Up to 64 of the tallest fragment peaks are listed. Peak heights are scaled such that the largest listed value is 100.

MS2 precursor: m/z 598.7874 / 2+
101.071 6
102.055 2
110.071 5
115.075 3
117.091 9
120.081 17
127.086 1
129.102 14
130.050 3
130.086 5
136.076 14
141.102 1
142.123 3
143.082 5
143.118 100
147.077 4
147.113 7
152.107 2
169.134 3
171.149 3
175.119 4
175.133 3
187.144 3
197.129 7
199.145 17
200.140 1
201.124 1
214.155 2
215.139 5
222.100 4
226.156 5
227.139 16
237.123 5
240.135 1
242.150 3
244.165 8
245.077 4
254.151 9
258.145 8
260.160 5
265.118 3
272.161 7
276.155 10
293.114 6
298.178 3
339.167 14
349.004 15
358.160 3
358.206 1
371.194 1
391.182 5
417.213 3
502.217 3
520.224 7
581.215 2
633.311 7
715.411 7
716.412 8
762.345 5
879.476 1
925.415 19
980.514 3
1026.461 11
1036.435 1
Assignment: (cam)-LTYEIEDEK
P(correct): 0.85
Runners-up: anything else (confidence 0.15)
Mods: carbamidomethylation on the N-terminus; Error: -0.5 ppm; Share of listed intensity explained: 57%; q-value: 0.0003; Source protein: Desmoplakin (DSP, P15924); Residues: 1114-1122; Observed mass: 1195.560 Da; Residues whose order the peaks leave open: none
Ion assignments: a1 (143.12) | y7 (925.42) | y1-H2O (129.10) | Y immonium (136.08) | y8 (1026.46) | y2 (276.16) | b2-H2O (254.15) | a2 (244.17) | y2-H2O (258.15) | y4 (520.22) | b2 (272.16) | y1 (147.11) | y5 (633.31) | internal YE (293.11) | y3 (391.18) | y6 (762.35) | y1-NH3 (130.09) | internal TY-CO (237.12) | internal ED (245.08) | y4-H2O (502.22) | internal IED (358.16) | internal TY (265.12) | b3-H2O (417.21) | E immonium (102.06)

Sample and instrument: Species: Homo sapiens. Recorded for this sample: material: skin stratum corneum (tape strip); clinical group: normal skin. Protease: trypsin. Tandem mass spectra were obtained on Q Exactive by means of HCD fragmentation.